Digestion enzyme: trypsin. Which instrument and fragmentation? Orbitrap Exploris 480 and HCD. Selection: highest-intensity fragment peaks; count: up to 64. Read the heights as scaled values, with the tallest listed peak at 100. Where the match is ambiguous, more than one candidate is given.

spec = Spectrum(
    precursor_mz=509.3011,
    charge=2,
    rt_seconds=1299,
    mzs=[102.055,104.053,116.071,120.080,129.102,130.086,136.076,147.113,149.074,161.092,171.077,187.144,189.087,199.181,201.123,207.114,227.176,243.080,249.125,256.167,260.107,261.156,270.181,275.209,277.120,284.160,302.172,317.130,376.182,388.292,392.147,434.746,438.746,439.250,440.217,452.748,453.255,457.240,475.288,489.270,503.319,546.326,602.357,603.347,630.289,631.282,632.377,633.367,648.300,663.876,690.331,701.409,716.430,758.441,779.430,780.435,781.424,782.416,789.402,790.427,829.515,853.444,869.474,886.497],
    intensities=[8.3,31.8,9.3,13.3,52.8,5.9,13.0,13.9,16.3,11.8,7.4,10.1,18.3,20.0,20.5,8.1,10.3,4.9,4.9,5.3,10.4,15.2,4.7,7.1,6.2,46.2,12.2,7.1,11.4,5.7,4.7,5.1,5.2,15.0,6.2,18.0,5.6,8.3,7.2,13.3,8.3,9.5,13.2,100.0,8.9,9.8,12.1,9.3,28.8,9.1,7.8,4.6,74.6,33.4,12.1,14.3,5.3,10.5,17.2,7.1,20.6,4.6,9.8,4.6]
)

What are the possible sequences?
STIIGATNLK
Confidence in the match: near certain

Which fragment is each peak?
y1-H2O at 129.102; y1-NH3 at 130.086; y1 at 147.113; a2 at 161.092; b2-H2O at 171.077; b2 at 189.087; b3-H2O at 284.160; b3 at 302.172; y4 at 475.288; y5 at 546.326; y6 at 603.347; y7 at 716.430; y8 at 829.515
Further peaks fit a co-eluting peptide: MQGVLLDNK (2+, m/z 509.27): b2 at 260.107; y2 at 261.156; b3 at 317.130; y3 at 376.182; y4 at 489.270; y7 at 758.441; y8 at 886.497